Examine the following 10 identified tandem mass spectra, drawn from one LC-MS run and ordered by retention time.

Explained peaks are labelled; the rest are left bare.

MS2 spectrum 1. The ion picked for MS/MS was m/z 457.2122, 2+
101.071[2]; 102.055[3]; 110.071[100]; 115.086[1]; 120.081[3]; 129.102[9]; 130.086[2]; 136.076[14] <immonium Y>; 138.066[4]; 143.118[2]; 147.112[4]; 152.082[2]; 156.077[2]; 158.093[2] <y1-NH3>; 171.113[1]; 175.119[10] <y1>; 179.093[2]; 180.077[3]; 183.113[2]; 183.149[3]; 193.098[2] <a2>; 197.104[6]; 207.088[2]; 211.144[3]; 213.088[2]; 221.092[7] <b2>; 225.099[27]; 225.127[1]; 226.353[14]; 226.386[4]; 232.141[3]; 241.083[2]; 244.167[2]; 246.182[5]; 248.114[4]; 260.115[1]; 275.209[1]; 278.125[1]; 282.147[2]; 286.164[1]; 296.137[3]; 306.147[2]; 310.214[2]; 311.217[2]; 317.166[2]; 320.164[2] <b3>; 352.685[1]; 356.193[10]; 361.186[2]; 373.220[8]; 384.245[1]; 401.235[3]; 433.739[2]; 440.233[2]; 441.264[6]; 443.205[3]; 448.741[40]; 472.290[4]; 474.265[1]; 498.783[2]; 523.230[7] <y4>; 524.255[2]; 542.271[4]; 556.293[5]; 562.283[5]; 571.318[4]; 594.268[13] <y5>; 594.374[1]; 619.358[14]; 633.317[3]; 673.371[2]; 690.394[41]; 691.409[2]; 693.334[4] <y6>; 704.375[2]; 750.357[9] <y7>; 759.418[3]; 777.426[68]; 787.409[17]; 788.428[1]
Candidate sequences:
* YGVASTC(+57.02)R | probable
PTMs: carbamidomethylation on C7

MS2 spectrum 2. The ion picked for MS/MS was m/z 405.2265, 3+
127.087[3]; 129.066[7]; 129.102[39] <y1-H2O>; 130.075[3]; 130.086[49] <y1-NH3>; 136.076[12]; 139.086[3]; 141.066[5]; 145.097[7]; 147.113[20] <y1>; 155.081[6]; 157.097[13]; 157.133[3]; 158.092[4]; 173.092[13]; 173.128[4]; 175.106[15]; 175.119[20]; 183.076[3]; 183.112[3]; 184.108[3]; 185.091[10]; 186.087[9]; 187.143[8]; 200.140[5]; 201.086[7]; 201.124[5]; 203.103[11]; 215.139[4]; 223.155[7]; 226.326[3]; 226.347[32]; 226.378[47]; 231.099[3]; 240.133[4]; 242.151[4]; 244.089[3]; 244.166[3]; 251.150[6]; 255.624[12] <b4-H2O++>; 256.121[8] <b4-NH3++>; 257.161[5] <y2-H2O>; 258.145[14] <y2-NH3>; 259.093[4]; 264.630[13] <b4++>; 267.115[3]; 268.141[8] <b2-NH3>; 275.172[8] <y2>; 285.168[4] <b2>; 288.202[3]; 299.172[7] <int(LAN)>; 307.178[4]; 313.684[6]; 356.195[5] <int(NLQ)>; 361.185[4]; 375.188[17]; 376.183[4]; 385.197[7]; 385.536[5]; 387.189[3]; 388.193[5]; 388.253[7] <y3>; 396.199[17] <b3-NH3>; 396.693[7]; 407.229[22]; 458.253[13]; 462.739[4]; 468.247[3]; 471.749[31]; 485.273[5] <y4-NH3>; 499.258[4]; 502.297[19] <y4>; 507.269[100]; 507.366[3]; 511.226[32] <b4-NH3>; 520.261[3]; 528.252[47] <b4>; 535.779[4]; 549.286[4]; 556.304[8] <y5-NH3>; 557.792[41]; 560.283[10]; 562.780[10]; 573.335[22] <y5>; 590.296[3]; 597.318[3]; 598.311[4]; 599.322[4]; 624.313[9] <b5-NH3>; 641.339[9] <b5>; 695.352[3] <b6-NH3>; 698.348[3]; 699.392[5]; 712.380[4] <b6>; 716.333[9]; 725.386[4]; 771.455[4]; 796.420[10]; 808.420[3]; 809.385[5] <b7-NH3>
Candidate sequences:
* QRQDLANLQK | confident
PTMs: none

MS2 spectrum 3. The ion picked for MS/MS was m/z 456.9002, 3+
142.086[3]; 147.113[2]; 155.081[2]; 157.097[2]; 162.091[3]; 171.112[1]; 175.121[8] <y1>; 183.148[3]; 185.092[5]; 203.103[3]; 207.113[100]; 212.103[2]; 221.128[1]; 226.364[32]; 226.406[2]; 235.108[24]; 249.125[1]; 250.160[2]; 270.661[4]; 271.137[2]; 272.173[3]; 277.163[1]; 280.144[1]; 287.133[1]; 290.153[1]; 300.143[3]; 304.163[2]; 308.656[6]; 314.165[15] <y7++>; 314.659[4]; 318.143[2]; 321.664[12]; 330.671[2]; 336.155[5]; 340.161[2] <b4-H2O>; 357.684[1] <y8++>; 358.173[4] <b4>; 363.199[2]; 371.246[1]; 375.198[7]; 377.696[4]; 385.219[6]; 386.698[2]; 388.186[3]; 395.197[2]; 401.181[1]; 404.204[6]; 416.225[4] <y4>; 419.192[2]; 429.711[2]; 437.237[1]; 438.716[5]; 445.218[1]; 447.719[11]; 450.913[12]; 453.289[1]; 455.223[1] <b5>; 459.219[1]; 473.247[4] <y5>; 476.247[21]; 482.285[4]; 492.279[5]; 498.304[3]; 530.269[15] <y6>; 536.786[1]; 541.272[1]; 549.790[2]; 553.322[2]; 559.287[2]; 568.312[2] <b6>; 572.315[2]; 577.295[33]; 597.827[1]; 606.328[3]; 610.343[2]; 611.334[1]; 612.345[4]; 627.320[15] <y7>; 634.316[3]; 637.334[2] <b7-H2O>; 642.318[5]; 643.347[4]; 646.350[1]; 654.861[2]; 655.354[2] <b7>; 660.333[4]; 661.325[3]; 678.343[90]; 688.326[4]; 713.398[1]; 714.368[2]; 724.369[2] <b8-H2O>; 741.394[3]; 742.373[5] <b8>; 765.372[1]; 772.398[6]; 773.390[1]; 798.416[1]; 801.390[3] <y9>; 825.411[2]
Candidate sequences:
* GGKDPLSSPGGPGSR | probable
PTMs: none

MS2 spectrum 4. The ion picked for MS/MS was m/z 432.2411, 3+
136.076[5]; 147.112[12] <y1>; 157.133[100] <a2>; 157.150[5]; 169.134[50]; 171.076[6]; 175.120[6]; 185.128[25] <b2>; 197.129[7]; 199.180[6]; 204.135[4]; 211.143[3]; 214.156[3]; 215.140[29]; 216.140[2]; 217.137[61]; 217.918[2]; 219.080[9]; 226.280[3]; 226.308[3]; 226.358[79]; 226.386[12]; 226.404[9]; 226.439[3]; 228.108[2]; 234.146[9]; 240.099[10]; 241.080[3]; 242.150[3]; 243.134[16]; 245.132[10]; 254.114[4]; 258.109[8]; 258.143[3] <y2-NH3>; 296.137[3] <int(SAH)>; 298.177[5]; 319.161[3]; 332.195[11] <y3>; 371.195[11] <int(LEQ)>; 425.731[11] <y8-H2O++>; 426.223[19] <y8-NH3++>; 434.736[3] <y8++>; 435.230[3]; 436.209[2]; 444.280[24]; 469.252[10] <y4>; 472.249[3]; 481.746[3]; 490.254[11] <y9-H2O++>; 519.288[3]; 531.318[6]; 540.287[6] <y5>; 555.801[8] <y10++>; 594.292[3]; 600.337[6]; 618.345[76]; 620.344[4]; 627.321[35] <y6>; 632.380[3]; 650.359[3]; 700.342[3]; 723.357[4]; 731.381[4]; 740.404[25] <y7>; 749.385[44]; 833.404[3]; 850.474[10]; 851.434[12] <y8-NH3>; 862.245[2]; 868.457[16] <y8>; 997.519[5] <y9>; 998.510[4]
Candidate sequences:
* AILEQISAHGQK | confident
PTMs: none

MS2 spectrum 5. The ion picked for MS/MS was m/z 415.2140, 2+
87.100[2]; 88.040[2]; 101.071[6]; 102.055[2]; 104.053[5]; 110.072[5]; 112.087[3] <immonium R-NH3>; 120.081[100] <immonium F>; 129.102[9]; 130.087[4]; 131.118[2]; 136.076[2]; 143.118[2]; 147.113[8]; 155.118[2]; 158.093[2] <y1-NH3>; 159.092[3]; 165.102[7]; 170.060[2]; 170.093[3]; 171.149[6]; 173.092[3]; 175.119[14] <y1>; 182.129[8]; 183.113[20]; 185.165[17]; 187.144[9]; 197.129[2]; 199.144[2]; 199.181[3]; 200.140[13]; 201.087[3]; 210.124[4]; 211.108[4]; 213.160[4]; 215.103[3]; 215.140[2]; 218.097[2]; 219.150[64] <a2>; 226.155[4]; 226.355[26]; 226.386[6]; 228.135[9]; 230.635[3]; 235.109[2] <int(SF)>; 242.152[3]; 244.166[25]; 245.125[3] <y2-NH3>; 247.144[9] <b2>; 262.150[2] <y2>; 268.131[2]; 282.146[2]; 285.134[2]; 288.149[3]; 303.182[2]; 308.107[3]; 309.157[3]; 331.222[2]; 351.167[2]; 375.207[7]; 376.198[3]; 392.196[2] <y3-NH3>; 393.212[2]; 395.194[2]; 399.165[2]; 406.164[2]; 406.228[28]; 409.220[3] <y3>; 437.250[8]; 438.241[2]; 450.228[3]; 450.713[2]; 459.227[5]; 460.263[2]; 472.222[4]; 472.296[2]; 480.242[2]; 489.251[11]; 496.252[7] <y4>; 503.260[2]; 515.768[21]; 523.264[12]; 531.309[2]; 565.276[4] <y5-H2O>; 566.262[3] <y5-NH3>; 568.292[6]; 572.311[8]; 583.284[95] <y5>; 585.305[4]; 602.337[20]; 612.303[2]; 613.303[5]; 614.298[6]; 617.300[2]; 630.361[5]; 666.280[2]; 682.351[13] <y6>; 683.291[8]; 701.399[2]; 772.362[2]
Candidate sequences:
* FVSSFSR | confident
PTMs: none

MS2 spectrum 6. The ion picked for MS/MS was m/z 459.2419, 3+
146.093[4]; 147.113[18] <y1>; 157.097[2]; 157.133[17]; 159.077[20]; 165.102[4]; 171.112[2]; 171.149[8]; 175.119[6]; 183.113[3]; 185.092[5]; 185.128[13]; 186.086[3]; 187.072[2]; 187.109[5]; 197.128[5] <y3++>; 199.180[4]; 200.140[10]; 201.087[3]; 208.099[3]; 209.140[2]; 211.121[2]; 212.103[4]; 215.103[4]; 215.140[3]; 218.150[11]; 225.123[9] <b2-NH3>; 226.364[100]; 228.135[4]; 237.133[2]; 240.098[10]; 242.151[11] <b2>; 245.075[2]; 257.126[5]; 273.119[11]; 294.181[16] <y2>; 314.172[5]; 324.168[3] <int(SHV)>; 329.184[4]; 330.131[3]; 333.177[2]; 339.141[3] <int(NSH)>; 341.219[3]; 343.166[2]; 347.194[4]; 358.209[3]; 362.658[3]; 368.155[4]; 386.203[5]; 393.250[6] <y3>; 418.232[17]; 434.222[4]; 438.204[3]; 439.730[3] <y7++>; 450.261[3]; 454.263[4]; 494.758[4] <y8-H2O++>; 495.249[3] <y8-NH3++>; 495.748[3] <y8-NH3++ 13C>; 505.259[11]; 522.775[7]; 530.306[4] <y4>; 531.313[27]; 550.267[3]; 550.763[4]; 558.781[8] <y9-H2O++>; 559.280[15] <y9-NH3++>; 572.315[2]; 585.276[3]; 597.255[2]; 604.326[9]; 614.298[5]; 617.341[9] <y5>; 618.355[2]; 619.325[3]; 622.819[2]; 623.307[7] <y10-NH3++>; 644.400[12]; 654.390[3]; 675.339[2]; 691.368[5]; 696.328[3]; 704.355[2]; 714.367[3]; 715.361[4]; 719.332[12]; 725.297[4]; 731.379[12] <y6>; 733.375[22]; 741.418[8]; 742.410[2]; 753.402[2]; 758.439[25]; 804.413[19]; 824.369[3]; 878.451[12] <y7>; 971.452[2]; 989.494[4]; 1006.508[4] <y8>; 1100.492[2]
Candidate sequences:
* LQQQFNSHVFK | confident
PTMs: none

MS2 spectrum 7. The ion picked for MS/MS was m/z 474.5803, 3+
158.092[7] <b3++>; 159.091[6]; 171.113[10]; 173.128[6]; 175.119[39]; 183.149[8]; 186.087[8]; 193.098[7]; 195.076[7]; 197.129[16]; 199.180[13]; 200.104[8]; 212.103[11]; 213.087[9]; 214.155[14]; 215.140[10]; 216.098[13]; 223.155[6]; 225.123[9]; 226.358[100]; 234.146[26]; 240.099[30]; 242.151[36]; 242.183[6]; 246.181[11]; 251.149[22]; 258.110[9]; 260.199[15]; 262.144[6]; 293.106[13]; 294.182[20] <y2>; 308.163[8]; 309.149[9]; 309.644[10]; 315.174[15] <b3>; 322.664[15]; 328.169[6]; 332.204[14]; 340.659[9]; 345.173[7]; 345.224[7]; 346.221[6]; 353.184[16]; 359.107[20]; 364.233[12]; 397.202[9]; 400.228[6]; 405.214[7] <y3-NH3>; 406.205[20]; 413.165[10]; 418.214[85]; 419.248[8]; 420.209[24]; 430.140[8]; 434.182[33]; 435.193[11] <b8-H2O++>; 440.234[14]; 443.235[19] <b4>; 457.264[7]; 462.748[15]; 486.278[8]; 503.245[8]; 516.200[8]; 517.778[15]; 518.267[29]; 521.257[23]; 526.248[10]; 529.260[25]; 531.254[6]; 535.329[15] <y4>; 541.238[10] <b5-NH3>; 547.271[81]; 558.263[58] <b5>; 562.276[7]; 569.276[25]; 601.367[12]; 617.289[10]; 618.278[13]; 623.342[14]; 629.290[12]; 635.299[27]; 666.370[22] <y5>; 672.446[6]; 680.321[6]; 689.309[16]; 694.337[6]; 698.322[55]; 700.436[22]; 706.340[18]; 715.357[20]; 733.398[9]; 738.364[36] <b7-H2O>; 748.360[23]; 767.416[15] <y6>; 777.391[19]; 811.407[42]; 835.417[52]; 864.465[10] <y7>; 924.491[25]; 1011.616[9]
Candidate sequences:
* RSAQDPTMLQFK | probable
PTMs: none
Likely interfering peptide: EQLQLLEEQHR, 3+, precursor 474.92. Ions: 175.119: y1 | 258.110: b2 | 440.234: y3 | 569.276: y4 | 698.322: y5 | 811.407: y6 | 924.491: y7

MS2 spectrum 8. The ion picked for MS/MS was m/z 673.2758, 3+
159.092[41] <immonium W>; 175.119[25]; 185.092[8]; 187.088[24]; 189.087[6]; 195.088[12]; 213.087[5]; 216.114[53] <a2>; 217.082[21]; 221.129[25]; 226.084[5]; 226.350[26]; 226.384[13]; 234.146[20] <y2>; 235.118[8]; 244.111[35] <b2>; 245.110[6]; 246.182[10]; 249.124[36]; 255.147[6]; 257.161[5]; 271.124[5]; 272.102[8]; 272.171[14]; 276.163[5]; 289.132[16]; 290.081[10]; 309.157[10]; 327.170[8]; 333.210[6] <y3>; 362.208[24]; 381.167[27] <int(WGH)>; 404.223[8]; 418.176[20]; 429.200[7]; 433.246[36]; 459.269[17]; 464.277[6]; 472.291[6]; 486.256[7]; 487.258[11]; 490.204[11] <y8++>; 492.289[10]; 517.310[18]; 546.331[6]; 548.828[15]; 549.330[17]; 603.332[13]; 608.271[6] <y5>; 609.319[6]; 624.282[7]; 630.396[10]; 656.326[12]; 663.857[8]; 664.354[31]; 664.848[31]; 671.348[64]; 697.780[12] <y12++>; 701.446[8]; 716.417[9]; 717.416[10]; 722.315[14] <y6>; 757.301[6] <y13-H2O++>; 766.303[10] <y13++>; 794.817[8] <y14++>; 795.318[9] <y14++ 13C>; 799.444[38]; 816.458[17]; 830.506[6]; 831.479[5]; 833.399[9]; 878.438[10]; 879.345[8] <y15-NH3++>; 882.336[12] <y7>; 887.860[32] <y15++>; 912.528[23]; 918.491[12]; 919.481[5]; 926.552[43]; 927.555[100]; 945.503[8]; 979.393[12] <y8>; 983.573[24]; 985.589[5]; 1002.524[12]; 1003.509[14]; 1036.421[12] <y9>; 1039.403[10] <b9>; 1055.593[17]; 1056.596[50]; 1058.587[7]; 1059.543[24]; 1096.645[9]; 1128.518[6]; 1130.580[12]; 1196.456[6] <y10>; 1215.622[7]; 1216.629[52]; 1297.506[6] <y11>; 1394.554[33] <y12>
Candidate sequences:
* GWWGHPTC(+57.02)GPC(+57.02)NC(+57.02)DVSK | confident
PTMs: carbamidomethylation on C8, carbamidomethylation on C11 and carbamidomethylation on C13
Likely interfering peptide: TDAGGEDAILQTR, 2+, precursor 673.83. Ions: 175.119: y1 | 217.082: b2 | 404.223: y3 | 517.310: y4 | 630.396: y5 | 816.458: y7 | 945.503: y8 | 1002.524: y9 | 1059.543: y10 | 1130.580: y11

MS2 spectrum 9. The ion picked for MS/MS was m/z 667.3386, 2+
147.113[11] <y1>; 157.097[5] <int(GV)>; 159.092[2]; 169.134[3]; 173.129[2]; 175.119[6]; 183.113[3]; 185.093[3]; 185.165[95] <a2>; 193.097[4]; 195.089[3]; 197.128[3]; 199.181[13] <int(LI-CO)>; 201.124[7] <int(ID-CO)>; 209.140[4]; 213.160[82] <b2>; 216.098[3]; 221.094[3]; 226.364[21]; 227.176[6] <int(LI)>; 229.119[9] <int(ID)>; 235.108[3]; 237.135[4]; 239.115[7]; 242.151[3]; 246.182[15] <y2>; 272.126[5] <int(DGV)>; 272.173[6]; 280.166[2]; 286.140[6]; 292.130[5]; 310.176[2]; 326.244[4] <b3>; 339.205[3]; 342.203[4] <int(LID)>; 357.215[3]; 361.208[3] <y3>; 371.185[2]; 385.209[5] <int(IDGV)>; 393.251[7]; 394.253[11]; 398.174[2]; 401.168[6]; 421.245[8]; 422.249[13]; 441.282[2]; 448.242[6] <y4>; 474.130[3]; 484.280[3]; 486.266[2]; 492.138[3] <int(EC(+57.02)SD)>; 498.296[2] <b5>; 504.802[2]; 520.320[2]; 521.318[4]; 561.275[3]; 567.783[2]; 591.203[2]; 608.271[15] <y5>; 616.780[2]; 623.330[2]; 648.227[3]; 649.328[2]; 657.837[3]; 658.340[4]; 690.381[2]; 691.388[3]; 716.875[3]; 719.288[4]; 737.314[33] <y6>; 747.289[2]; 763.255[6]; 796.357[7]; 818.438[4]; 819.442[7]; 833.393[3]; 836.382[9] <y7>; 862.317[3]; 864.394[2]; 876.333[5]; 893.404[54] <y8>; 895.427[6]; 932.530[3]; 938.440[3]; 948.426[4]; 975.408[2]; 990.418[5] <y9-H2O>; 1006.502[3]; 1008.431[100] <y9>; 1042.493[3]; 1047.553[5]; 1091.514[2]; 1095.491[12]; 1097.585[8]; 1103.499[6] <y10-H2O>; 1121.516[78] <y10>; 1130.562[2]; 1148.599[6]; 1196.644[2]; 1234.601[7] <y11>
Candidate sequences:
* VLIDGVEC(+57.02)SDVK | confident
PTMs: carbamidomethylation on C8
Likely interfering peptide: SPTDIQDSSIIR, 2+, precursor 666.34. Ions: 175.119: y1 | 185.093: b2 | 286.140: b3 | 401.168: b4 | 690.381: y6 | 818.438: y7

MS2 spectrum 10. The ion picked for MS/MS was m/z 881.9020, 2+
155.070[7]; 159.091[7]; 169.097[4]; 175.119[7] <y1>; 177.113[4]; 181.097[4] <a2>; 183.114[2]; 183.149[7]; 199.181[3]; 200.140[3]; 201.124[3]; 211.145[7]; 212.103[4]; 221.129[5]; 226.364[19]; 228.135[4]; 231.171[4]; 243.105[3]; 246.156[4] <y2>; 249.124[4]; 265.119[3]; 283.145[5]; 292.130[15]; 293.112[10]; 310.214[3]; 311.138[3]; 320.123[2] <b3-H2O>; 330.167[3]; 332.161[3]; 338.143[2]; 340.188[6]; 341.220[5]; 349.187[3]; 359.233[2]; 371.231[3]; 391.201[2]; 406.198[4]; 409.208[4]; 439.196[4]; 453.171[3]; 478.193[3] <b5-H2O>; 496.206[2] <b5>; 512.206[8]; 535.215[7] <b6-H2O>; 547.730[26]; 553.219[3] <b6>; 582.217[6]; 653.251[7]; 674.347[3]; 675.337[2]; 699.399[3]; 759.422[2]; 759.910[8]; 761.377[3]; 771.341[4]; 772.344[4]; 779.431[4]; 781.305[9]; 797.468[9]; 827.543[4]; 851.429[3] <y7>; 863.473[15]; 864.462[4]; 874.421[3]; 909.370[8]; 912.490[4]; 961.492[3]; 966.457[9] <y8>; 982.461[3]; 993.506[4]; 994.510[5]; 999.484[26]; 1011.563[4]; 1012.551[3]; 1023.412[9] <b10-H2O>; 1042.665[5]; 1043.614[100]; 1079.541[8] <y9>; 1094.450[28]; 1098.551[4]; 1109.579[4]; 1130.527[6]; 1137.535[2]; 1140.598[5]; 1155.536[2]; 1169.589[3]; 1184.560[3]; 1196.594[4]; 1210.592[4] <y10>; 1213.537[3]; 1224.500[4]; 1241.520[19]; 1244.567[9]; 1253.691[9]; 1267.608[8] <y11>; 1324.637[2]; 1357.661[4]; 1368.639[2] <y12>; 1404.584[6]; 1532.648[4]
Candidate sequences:
* (-17.03)-QPEGTGMIDEEFTVAR | probable
PTMs: cyclisation to pyroglutamate on the N-terminus

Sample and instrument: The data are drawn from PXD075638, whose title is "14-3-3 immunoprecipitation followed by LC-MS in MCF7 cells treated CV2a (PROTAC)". Biological source: Homo sapiens. Proteolytic enzyme: trypsin. Recorded with HCD fragmentation (instrument: Orbitrap Exploris 480).